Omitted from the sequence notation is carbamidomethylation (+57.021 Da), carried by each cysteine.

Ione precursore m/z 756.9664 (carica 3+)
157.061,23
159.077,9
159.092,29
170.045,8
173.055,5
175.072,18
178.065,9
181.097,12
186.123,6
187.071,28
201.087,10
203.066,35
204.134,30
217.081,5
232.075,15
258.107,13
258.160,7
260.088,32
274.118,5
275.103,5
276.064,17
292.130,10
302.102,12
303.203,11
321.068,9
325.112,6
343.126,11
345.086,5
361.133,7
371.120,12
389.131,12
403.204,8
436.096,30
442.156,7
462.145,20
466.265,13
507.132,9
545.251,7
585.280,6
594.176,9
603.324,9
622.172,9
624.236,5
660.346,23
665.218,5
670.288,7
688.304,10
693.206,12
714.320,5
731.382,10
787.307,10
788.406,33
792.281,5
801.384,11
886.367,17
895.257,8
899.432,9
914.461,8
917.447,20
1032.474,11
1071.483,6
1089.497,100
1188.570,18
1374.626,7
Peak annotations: -
Peptide call: no reliable match
Observed mass: 2267.877 Da

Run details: The analysed material came from Verticillium dahliae JR2. The proteins were cleaved with trypsin. Instrument | Q Exactive HF. Fragment peaks have been charge-reduced to 1+ wherever their charge could be determined.